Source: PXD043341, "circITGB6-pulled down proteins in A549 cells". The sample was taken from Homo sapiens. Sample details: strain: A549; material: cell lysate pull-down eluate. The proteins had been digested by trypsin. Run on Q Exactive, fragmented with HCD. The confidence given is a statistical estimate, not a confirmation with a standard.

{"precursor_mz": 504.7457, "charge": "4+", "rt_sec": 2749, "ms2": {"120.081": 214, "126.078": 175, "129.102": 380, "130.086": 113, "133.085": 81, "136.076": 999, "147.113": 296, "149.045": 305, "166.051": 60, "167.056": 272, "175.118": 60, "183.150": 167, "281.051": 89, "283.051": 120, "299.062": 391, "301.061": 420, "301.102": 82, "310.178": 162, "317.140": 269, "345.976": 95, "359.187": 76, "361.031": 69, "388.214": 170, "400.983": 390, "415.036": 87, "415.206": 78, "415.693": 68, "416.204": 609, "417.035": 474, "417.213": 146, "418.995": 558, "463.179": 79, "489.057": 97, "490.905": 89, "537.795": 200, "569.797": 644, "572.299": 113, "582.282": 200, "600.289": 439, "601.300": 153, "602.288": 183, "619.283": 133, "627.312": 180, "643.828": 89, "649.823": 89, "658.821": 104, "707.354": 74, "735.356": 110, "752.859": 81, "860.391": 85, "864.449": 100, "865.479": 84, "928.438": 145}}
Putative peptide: C(+57.02)RVPSYDPLKM(+15.99)DEVYK (prob. 99%)
Chemical formula: C88H138N22O28S2 | Calculated monoisotopic mass: 2014.9492 Da | Error: +2.2 ppm | Bond coverage: 8 of 15 | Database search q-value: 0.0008 | From protein: 5'-nucleotidase (NT5E, P21589) | Protein positions: 479-494 | Species: Homo sapiens | Precursor neutral mass: 2014.954 Da | Stretches of unproven order: C1-R2, P4-S5, P8-L9, K10-V14
Fragment ions:
147.11	y1 +K
310.18	y2 +Y
928.44	y7
569.80	y9^2 +PL
627.31	y10^2 +D
317.14	b2 +C(+57.02)R
416.20	b3 +V
600.29	b5 +PS
129.10	y1-H2O
130.09	y1-NH3
864.45	y7-CH4SO
537.80	y9-CH4SO^2
582.28	b5-H2O
388.21	a3
572.30	a5
601.30	internal PLKM(+15.99)D
136.08	immonium Y